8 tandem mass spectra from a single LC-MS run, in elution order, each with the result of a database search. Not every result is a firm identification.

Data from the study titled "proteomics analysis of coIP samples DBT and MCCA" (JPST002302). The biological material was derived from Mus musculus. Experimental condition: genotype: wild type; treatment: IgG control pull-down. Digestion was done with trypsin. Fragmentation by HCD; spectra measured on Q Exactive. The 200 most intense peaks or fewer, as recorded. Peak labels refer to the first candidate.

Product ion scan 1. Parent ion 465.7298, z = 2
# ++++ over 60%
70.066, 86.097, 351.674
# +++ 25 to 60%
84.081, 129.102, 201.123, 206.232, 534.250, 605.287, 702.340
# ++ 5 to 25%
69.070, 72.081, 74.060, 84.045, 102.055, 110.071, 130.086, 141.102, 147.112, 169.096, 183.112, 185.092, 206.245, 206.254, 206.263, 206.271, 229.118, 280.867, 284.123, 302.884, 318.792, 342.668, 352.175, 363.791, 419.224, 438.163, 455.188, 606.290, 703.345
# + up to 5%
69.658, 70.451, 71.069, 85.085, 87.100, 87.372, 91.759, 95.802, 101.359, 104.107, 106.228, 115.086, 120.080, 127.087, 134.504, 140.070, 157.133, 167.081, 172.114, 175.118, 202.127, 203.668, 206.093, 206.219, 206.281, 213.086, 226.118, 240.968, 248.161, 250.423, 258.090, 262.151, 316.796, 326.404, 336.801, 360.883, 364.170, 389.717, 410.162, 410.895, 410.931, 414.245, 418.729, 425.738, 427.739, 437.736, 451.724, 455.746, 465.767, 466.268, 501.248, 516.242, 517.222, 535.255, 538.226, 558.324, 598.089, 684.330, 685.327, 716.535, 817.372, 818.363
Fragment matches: 70.066 immonium P | 71.069 immonium P iso1 | 74.060 immonium T | 84.081 immonium K-NH3 | 85.085 immonium K-NH3 iso1 | 86.097 immonium L/I | 87.100 immonium L/I iso1 | 129.102 y1-H2O | 130.086 y1-NH3 | 141.102 int(PA-CO) | 147.112 y1 | 169.096 int(PA) | 185.092 int(DP-CO) | 201.123 a2 | 202.127 a2 iso1 | 213.086 int(DP) | 229.118 b2 | 248.161 y2 | 284.123 int(DPA) | 342.668 y7-H2O 2+ | 351.674 y7 2+ | 352.175 y7 2+ iso1 | 419.224 y4 | 455.188 int(PAN[Deamidated]GN) | 516.242 y5-H2O | 517.222 y5-NH3 | 534.250 y5 | 535.255 y5 iso1 | 605.287 y6 | 606.290 y6 iso1 | 684.330 y7-H2O | 702.340 y7 | 703.345 y7 iso1 | 817.372 y8
Sequence: IDPAN[Deamidated]GNTK, 99%
Chemical formula: C38H63N11O16
Measured neutral mass: 929.445 Da

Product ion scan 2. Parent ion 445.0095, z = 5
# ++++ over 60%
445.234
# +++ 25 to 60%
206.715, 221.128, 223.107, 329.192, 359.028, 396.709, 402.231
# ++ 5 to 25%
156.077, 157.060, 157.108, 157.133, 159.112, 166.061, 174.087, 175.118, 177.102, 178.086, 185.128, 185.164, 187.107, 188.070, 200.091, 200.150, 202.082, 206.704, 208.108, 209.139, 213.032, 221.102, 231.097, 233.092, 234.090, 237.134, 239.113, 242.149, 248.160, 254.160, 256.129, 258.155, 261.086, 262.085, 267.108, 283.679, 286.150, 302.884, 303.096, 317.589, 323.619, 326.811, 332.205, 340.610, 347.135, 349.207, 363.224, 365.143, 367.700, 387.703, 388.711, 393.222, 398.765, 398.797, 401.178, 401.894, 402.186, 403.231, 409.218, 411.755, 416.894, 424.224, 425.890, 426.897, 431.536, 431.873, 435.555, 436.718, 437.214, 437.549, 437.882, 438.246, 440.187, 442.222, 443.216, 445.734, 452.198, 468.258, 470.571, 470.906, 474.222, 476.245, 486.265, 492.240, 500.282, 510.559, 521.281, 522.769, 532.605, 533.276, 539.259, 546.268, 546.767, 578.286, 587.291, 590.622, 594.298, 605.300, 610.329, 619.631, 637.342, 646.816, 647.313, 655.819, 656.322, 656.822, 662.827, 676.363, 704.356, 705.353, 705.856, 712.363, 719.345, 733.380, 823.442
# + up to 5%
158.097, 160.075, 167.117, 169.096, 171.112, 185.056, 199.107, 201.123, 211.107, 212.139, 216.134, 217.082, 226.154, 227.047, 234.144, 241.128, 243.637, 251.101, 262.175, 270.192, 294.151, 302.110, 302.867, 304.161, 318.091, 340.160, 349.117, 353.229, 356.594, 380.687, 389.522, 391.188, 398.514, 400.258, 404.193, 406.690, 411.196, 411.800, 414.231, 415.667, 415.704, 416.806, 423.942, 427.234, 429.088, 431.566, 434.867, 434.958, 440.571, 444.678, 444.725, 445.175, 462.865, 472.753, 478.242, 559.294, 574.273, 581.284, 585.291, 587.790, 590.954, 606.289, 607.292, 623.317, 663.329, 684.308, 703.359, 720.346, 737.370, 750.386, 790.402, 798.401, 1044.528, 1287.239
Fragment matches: 174.087 a2 | 185.056 b2-NH3 | 202.082 b2 | 243.637 y4 2+ | 248.160 y2 | 347.135 b3-H2O | 349.207 y3 | 365.143 b3 | 442.222 y11 3+ | 468.258 y4-H2O | 486.265 y4 | 522.769 y9 2+ | 585.291 y10-H2O 2+ | 590.622 y15 3+ | 590.954 y15 3+ iso1 | 594.298 y10 2+ | 619.631 y16 3+ | 662.827 y11 2+ | 663.329 y11 2+ iso1 | 703.359 y12-H2O 2+ | 712.363 y12 2+ | 737.370 y6 | 1044.528 y9
Sequence: NSYSC[Carbamidomethyl]SVVHE[Methyl]GLHNHHTTK, 35%
Measured neutral mass: 2220.011 Da

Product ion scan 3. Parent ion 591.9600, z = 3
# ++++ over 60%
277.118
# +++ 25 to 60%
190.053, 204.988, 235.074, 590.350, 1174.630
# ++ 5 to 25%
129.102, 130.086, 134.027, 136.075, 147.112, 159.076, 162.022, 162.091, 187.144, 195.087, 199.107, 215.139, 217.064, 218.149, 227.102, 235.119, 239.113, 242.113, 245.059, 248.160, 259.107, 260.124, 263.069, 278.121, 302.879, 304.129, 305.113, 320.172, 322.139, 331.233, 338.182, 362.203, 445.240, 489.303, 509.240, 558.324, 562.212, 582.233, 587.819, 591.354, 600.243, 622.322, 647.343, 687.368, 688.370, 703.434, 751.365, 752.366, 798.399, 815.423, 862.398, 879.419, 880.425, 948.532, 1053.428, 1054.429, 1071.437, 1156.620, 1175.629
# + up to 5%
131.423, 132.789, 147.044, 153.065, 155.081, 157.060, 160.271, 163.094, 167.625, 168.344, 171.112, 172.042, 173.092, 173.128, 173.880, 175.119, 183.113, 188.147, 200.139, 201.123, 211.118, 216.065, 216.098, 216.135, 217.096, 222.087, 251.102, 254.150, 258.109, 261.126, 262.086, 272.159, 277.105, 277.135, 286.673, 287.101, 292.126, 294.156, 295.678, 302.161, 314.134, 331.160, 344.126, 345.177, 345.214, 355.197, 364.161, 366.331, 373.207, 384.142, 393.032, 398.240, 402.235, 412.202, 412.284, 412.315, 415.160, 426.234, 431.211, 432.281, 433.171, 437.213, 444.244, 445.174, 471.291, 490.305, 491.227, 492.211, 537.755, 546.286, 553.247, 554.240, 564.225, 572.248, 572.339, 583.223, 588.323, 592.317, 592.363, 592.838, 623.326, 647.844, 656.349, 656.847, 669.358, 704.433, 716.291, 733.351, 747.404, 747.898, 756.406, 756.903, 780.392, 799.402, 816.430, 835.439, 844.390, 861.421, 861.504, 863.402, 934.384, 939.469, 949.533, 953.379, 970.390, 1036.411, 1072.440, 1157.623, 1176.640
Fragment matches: 129.102 y1-H2O | 130.086 y1-NH3 | 147.112 y1 | 200.139 y2-H2O | 201.123 y2-NH3 | 218.149 y2 | 286.673 y6-H2O 2+ | 295.678 y6 2+ | 304.129 b3 | 331.233 y3 | 432.281 y4 | 471.291 y5-H2O | 489.303 y5 | 490.305 y5 iso1 | 572.339 y6-H2O | 590.350 y6 | 591.354 y6 iso1 | 703.434 y7 | 704.433 y7 iso1 | 970.390 b9 | 1053.428 b10-H2O | 1054.429 b10-H2O iso1 | 1071.437 b10 | 1072.440 b10 iso1
Sequence: CTVTHPESDTLTGTIAK, 90%
Chemical formula: C74H124N20O28S
Measured neutral mass: 1772.858 Da

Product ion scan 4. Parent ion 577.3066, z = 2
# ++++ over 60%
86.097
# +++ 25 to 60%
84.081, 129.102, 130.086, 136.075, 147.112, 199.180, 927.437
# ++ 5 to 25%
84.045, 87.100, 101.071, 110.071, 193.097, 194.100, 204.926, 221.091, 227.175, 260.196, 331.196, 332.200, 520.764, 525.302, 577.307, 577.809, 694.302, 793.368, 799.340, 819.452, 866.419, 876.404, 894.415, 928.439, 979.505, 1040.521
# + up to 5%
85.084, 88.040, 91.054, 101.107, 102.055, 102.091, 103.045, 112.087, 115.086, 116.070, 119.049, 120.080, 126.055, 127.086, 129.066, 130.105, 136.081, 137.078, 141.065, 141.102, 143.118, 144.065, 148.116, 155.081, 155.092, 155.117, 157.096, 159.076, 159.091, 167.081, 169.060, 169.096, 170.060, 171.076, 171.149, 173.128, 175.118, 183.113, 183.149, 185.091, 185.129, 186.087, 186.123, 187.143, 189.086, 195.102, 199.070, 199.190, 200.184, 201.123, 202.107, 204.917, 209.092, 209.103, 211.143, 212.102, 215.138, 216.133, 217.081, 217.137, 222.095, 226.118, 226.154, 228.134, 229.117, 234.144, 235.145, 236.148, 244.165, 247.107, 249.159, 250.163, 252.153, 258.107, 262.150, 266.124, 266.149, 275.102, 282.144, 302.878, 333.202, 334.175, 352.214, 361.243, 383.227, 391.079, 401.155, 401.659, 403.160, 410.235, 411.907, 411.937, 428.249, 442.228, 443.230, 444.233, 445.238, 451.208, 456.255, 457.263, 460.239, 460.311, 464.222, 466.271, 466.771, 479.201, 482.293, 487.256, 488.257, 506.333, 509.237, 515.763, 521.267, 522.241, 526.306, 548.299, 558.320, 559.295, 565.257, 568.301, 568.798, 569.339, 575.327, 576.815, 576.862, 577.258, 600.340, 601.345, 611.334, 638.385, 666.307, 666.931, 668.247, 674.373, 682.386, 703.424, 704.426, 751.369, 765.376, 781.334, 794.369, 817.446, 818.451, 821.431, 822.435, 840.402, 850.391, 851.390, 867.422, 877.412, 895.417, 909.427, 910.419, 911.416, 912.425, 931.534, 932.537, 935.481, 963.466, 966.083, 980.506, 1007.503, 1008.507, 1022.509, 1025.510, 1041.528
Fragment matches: 84.081 immonium K-NH3 | 85.084 immonium K-NH3 iso1 | 86.097 immonium L/I | 87.100 immonium L/I iso1 | 88.040 immonium D | 101.107 immonium K | 129.102 y1-H2O | 130.086 y1-NH3 | 130.105 y1-H2O iso1 | 147.112 y1 | 148.116 y1 iso1 | 173.128 int(LS-CO) | 183.113 int(LS-H2O) | 187.143 int(TI-CO) | 199.180 a2 | 200.184 a2 iso1 | 201.123 int(LS) | 215.138 int(TI) | 227.175 b2 | 260.196 y2 | 361.243 y3 | 410.235 b4-H2O | 428.249 b4 | 460.311 y4 | 464.222 y8 2+ | 520.764 y9 2+ | 521.267 y9 2+ iso1 | 568.301 parent-H2O 2+ | 568.798 parent-H2O 2+ iso1 | 577.307 parent 2+ | 577.809 parent 2+ iso1 | 611.334 y5 | 666.307 a6 | 694.302 b6 | 765.376 a7 | 793.368 b7 | 794.369 b7 iso1 | 840.402 y7 | 866.419 a8 | 867.422 a8 iso1 | 876.404 b8-H2O | 877.412 b8-H2O iso1 | 894.415 b8 | 895.417 b8 iso1 | 909.427 y8-H2O | 910.419 y8-NH3 | 911.416 y8-NH3 iso1 | 927.437 y8 | 928.439 y8 iso1 | 979.505 a9 | 980.506 a9 iso1 | 1007.503 b9 | 1008.507 b9 iso1 | 1022.509 y9-H2O | 1040.521 y9 | 1041.528 y9 iso1
Sequence: LLSNDEVTIK with a sodium ion in place of a proton (+21.982 Da); the site is not settled, 90%
Measured neutral mass: 1152.599 Da

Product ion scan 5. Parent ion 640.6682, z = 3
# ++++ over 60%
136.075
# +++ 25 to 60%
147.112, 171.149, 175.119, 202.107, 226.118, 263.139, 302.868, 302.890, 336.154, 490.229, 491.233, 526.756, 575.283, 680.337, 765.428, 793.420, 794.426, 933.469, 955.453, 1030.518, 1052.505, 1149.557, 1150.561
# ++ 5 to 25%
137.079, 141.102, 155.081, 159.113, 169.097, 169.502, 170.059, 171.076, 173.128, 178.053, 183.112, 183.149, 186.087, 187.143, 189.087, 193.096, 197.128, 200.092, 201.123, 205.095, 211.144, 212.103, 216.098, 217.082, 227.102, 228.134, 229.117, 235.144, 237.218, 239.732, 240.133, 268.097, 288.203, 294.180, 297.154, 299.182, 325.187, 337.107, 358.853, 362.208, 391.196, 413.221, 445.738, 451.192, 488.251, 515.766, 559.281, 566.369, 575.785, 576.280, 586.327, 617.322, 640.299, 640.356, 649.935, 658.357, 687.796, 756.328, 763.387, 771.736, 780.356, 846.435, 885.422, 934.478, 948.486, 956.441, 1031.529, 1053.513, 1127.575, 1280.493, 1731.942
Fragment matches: 136.075 immonium Y | 137.079 immonium Y iso1 | 141.102 a2 | 147.112 y1 | 169.097 b2 | 297.154 b3 | 325.187 int(PQV) | 362.208 int(VYV) | 391.196 int(QVY) | 488.251 int(PQVY) | 490.229 int(EMTK) | 526.756 y9 2+ | 575.283 y10 2+ | 575.785 y10 2+ iso1 | 658.357 b6 | 955.453 y8 | 1052.505 y9 | 1053.513 y9 iso1 | 1149.557 y10 | 1150.561 y10 iso1
Sequence: APQVYVLPPPAEEMTKK and a sodium ion in place of a proton (+21.982 Da), position not fixed by the fragments, 90%
Measured neutral mass: 1918.983 Da

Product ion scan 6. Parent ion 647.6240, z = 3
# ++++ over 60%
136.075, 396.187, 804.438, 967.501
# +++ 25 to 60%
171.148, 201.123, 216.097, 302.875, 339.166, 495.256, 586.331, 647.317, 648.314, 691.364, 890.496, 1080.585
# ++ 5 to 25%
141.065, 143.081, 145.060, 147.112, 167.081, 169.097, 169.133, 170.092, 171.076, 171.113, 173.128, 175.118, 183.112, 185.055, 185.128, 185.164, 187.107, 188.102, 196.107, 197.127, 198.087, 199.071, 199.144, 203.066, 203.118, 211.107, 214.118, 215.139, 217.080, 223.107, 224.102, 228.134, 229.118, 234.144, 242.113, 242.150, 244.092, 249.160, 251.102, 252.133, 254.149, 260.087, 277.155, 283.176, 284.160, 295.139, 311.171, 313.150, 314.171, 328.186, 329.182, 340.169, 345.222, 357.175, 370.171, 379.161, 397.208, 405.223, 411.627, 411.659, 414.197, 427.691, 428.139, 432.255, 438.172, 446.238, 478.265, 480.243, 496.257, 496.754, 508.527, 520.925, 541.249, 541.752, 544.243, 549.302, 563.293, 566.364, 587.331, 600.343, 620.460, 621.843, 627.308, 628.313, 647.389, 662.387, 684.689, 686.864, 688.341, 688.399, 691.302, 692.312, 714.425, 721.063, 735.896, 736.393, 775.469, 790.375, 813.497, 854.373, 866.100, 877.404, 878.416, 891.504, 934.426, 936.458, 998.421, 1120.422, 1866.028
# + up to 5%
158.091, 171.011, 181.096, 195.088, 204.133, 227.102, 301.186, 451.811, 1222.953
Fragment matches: 136.075 immonium Y | 141.065 b1 | 147.112 y1 | 214.118 a2 | 224.102 b2-H2O | 234.144 y2 | 242.113 b2 | 260.087 int(SDG) | 295.139 b3-H2O | 313.150 b3 | 328.186 int(VLD) | 396.187 b4-H2O | 397.208 y3 | 414.197 b4 | 427.691 y6 2+ | 480.243 y4-CH4SO | 495.256 b5-H2O | 496.257 b5-H2O iso1 | 544.243 y4 | 627.308 y5-CH4SO | 628.313 y5-CH4SO iso1 | 790.375 y6-CH4SO | 854.373 y6 | 877.404 y7-CH4SO | 934.426 y8-CH4SO | 998.421 y8
Sequence: [Delta:H(2)C(2)]-NTATVLDSDGSYFM[Oxidation]YSK, 90%
Measured neutral mass: 1939.850 Da

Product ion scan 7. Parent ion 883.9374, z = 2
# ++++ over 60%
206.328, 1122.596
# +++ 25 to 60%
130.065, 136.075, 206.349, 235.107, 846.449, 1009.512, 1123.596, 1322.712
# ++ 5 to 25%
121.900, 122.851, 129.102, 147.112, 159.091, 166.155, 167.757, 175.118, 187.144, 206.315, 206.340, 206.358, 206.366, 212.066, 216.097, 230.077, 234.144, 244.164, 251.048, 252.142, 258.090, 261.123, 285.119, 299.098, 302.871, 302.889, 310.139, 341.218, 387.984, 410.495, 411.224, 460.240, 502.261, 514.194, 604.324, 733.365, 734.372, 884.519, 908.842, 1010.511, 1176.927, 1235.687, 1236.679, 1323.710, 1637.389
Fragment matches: 136.075 immonium Y | 175.118 y1 | 212.066 b2-H2O | 216.097 int(SQ) | 230.077 b2 | 299.098 b3-H2O | 514.194 b5-H2O | 604.324 y5 | 733.365 y6 | 734.372 y6 iso1 | 846.449 y7 | 1009.512 y8 | 1010.511 y8 iso1 | 1122.596 y9 | 1123.596 y9 iso1 | 1235.687 y10 | 1322.712 y11 | 1323.710 y11 iso1
Sequence: DNSQSILYLQ[Deamidated]MNALR, 98%
Chemical formula: C75H123N21O26S
Measured neutral mass: 1765.860 Da

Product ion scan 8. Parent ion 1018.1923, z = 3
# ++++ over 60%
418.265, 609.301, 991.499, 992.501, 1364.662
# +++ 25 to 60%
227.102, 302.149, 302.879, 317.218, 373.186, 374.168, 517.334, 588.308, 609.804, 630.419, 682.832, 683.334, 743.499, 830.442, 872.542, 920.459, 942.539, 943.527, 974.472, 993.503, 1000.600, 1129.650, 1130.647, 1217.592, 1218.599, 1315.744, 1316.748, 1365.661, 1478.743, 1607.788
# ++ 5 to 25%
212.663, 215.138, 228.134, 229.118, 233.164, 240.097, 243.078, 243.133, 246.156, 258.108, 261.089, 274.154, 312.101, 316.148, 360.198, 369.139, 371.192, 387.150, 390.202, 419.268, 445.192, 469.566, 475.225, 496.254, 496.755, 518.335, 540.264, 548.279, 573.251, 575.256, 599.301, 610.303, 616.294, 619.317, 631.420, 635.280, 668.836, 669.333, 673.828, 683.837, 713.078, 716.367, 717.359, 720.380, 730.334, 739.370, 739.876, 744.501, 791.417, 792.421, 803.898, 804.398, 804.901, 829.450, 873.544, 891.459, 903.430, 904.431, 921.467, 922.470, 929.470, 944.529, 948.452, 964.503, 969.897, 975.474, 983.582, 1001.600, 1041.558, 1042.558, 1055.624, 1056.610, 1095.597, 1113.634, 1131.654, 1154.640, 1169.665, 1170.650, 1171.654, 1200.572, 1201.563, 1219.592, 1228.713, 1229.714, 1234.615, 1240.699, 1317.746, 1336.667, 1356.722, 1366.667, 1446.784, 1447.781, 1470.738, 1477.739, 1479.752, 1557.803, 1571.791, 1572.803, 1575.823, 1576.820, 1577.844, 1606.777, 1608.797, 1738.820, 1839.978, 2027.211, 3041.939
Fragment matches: 215.138 int(IE-CO) | 227.102 int(PE) | 229.118 int(VE) | 240.097 int(EQ-H2O) | 243.078 int(EM-H2O) | 243.133 int(IE) | 258.108 int(EQ) | 261.089 int(EM) | 274.154 a2 | 302.149 b2 | 316.148 int(SVE) | 317.218 y3 | 369.139 int(EQE-H2O) | 371.192 int(QEI) | 373.186 b3 | 374.168 int(PEF) | 387.150 int(EQE) | 390.202 int(EFI) | 418.265 y4 | 419.268 y4 iso1 | 496.254 b9 2+ | 496.755 b9 2+ iso1 | 517.334 y5 | 518.335 y5 iso1 | 548.279 int(PIHAE) | 609.301 b11 2+ | 609.804 b11 2+ iso1 | 610.303 b11 2+ iso2 | 616.294 int(PEFIE) | 619.317 int(PIHAEA) | 630.419 y6 | 631.420 y6 iso1 | 673.828 b12-H2O 2+ | 682.832 b12 2+ | 683.334 b12 2+ iso1 | 683.837 b12 2+ iso2 | 720.380 b6 | 739.370 b13 2+ | 739.876 b13 2+ iso1 | 743.499 y7 | 744.501 y7 iso1 | 791.417 b7 | 792.421 b7 iso1 | 803.898 b14 2+ | 804.398 b14 2+ iso1 | 804.901 b14 2+ iso2 | 872.542 y8 | 873.544 y8 iso1 | 903.430 b8-NH3 | 920.459 b8 | 921.467 b8 iso1 | 922.470 b8 iso2 | 974.472 b9-NH3 | 975.474 b9-NH3 iso1 | 983.582 y9-NH3 | 991.499 b9 | 992.501 b9 iso1 | 993.503 b9 iso2 | 1000.600 y9 | 1001.600 y9 iso1 | 1129.650 y10 | 1130.647 y10 iso1 | 1131.654 y10 iso2 | 1200.572 b11-NH3 | 1217.592 b11 | 1218.599 b11 iso1 | 1219.592 b11 iso2 | 1228.713 y11 | 1229.714 y11 iso1 | 1315.744 y12 | 1316.748 y12 iso1 | 1317.746 y12 iso2 | 1336.667 a12 | 1364.662 b12 | 1365.661 b12 iso1 | 1366.667 b12 iso2 | 1446.784 y13 | 1447.781 y13 iso1 | 1477.739 b13 | 1478.743 b13 iso1 | 1479.752 b13 iso2 | 1557.803 y14-H2O | 1575.823 y14 | 1576.820 y14 iso1 | 1606.777 b14
Sequence: [Delta:H(2)C(2)]-QFAPIHAEAPEFIEMSVEQEILVTGIK, 85%
Measured neutral mass: 3051.555 Da